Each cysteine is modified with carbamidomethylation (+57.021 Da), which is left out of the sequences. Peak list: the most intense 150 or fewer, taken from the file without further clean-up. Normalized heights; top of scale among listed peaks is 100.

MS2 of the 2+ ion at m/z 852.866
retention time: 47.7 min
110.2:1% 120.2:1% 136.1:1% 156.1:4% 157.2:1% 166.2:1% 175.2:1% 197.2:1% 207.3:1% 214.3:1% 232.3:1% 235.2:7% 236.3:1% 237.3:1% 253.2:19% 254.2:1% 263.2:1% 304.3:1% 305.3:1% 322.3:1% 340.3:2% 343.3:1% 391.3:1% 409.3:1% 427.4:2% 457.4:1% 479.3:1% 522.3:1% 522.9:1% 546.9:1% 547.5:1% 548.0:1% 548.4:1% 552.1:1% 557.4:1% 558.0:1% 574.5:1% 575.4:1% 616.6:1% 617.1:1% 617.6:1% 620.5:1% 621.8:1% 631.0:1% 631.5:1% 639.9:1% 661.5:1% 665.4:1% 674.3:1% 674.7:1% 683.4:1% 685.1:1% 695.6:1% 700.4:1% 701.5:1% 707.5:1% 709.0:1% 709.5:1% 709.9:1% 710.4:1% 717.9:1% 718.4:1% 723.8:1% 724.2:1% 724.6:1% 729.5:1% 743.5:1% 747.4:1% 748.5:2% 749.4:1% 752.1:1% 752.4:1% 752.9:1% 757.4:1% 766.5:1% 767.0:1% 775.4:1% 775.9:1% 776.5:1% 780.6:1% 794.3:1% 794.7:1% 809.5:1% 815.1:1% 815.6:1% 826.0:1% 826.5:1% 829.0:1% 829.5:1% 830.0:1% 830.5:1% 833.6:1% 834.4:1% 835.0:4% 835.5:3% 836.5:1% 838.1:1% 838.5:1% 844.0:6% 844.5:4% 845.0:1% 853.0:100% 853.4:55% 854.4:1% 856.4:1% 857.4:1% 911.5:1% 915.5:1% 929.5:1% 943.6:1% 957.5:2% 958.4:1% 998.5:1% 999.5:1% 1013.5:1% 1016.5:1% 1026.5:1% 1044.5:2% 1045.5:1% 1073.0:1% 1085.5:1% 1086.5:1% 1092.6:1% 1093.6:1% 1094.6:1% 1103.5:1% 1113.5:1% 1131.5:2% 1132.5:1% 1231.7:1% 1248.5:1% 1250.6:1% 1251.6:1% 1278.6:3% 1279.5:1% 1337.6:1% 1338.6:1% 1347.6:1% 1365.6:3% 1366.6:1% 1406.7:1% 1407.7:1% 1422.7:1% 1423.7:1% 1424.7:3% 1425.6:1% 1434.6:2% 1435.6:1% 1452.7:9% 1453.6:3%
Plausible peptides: {"GRENYSSYSSFSSPH": "99%"}
Molecular formula: C73H101N21O27; Monoisotopic mass: 1703.7176 Da; Bond coverage: 12 of 14; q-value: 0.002; Source protein: DBIRD complex subunit ZNF326 (ZNF326, Q5BKZ1); Residues: 150-164; Taxon: Homo sapiens; Order not shown by the fragments: G1-R2, E3-N4
Matched peaks: 156.1 (y1), 253.2 (y2), 340.3 (y3), 427.4 (y4), 574.5 (y5), 661.5 (y6), 748.5 (y7), 911.5 (y8), 998.5 (y9), 1085.5 (y10), 1248.5 (y11), 214.3 (b2), 620.5 (b5), 707.5 (b6), 794.3 (b7), 957.5 (b8), 1044.5 (b9), 1131.5 (b10), 1278.6 (b11), 1365.6 (b12), 1452.7 (b13), 235.2 (y2-H2O), 322.3 (y3-H2O), 409.3 (y4-H2O), 197.2 (b2-NH3), 1113.5 (b10-H2O), 1347.6 (b12-H2O), 1434.6 (b13-H2O), 929.5 (a8), 1250.6 (a11), 1337.6 (a12), 1424.7 (a13), 844.0 (precursor-H2O 2+), 110.2 (Imm-H), 120.2 (Imm-F), 136.1 (Imm-Y), 575.4 (y5 M+1), 749.4 (y7 M+1), 958.4 (b8 M+1), 999.5 (y9 M+1), 1045.5 (b9 M+1), 1086.5 (y10 M+1), 1132.5 (b10 M+1), 1279.5 (b11 M+1), 1366.6 (b12 M+1), 1453.6 (b13 M+1)

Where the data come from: Biological source: Homo sapiens. Digestion protease: trypsin. These are HCD spectra acquired on Orbitrap Fusion Lumos. Fragment masses are of low resolution, good to about 0.5 m/z.